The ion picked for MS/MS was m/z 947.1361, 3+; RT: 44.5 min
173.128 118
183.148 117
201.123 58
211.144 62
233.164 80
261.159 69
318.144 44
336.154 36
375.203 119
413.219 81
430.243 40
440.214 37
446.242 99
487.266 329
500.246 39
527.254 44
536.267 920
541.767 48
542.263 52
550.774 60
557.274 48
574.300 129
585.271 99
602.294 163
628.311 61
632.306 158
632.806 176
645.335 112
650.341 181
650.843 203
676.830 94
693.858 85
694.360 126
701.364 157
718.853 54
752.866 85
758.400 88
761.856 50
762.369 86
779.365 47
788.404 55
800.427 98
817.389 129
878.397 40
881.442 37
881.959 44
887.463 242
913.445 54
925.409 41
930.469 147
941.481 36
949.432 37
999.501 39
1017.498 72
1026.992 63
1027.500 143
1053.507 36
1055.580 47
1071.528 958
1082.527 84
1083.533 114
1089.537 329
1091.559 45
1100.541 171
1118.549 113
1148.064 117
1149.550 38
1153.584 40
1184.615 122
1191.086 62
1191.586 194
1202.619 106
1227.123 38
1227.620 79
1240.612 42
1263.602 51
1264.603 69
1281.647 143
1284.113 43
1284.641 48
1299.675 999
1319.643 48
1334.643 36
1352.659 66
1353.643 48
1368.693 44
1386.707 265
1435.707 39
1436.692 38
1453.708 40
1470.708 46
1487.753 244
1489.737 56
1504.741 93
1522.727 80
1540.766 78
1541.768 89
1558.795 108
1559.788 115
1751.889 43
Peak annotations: y3+ +PWK 430.243, y4+ +G 487.266, y5+ +D 602.294, y6+ +V 701.364, y7+ +V 800.427, y8+ +S 887.463, y9+ +W[Oxidation] 1089.537, y10+ +I 1202.619, y11+ +P 1299.675, y11++ 650.341, y12+ +S 1386.707, y12++ 693.858, y13+ +T 1487.753, y14+ +A 1558.795, b2+ +FL 261.159, b3+ +N 375.203, b4+ +A 446.242, b5+ +Q 574.300, b6+ +A 645.335, b8+ +GD 817.389, b9+ +L 930.469, b10+ +S 1017.498, b11+ +T 1118.549, b13+ +YA 1352.659, b14+ +T 1453.708, y3-NH3+ 413.219, y5-NH3+ 585.271, y9-H2O+ 1071.528, y9-H2O++ 536.267, y10-H2O+ 1184.615, y11-H2O+ 1281.647, y12-H2O+ 1368.693, y13-NH3+ 1470.708, y14-H2O+ 1540.766, y14-NH3+ 1541.768, b5-NH3+ 557.274, b6-NH3+ 628.311, b9-NH3+ 913.445, b10-H2O+ 999.501, b11-H2O+ 1100.541, b12-H2O+ 1263.602, b12-NH3+ 1264.603, b13-H2O+ 1334.643, b15-H2O+ 1522.727, a2+ 233.164, internal LS-CO 173.128, internal PI-CO 183.148, internal LS 201.123, internal PI 211.144, internal TYA-H2O 318.144, internal TYA 336.154, y11++ isotope 650.843, y12++ isotope 694.360, y14+ isotope 1559.788
Top candidate: FLNAQAGDLSTYATSPIW[Oxidation]SVVDGPWK, probability 75%
Neutral mass: 2838.386 Da

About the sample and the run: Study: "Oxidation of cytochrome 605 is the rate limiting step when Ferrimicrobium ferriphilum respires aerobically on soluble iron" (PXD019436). The analysed material came from Ferrimicrobium acidiphilum DSM 19497. The sample: strain: DSM 19497; material: cells. Proteins were cut into peptides with trypsin. Instrument: Orbitrap Fusion (fragmentation by HCD).